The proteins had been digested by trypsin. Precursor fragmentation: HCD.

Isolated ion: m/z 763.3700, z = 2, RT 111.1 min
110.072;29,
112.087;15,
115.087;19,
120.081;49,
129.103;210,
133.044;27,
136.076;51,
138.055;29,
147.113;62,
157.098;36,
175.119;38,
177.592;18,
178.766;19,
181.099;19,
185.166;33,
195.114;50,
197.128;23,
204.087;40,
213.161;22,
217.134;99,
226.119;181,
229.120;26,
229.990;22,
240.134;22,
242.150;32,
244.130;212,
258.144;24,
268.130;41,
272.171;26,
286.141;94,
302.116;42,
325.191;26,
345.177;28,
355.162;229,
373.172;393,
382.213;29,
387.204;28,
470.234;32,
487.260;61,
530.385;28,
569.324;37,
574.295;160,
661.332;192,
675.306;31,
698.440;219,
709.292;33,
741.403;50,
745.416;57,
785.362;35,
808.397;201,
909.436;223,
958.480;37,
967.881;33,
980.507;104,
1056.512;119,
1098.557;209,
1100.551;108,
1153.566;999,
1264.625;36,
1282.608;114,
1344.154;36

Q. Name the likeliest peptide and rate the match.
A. DKEPFTFSSPASGR (0.99)

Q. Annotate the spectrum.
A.
m/z 175.119: y1
m/z 487.260: y5
m/z 574.295: y6
m/z 661.332: y7
m/z 808.397: y8
m/z 909.436: y9
m/z 1056.512: y10
m/z 1153.566: y11
m/z 1282.608: y12
m/z 244.130: b2
m/z 373.172: b3
m/z 226.119: b2-H2O
m/z 355.162: b3-H2O
m/z 345.177: a3
m/z 240.134: int KE-H2O
m/z 258.144: int KE
m/z 112.087: imm(R-NH3)
m/z 120.081: imm(F)